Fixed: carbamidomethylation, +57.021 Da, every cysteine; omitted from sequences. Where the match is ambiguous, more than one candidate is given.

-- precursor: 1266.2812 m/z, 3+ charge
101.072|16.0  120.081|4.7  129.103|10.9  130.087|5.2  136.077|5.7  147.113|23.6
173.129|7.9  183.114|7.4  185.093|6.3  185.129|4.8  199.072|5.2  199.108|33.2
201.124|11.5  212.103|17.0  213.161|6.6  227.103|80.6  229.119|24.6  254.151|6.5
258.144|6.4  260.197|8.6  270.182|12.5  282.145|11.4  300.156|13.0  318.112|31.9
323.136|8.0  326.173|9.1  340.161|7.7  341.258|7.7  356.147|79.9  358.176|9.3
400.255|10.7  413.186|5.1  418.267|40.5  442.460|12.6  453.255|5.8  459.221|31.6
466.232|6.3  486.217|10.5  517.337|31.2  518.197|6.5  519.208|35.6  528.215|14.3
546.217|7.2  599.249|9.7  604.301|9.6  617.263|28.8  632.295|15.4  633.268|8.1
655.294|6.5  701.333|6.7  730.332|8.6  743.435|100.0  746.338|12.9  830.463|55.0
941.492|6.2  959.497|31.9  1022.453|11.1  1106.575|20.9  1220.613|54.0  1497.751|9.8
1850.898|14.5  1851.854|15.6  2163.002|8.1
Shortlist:
- EVAMDAITNSDQSIQTQLPEEYLNFESPEVGTLK [90%]
PTMs: none | Molecular formula: C164H258N40O61S | Theoretical neutral mass: 3795.8037 Da | Precursor mass error: +4.8 ppm | Matched intensity: 78% | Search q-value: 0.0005 | From protein: Cytidylate kinase (cmk, A0AA87NSD3) | Location: 230-263 | Residues the ladder does not order: E1-V2, M4-D5, I7-L23, P28-E29, G31-T32
Annotated peaks: 147.113 [y1] | 260.197 [y2] | 418.267 [y4] | 517.337 [y5] | 743.435 [y7] | 830.463 [y8] | 959.497 [y9] | 1106.575 [y10] | 1220.613 [y11] | 229.119 [b2] | 300.156 [b3] | 546.217 [b5] | 617.263 [b6] | 129.103 [y1-H2O] | 130.087 [y1-NH3] | 400.255 [y4-H2O] | 941.492 [y9-H2O] | 282.145 [b3-H2O] | 413.186 [b4-H2O] | 528.215 [b5-H2O] | 599.249 [b6-H2O] | 201.124 [a2] | 185.093 [int. SP] | 185.129 [int. AI] | 199.108 [int. PE-CO] | 227.103 [int. PE] | 258.144 [int. VGT] | 318.112 [int. AMD] | 326.173 [int. PEV] | 340.161 [int. QTQ-H2O] | 356.147 [int. PEE] | 358.176 [int. QTQ] | 519.208 [int. PEEY] | 632.295 [int. PEEYL] | 746.338 [int. PEEYLN] | 101.072 [immonium Q] | 120.081 [immonium F] | 136.077 [immonium Y]

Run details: The protease here was trypsin. The instrument in this experiment was Q Exactive.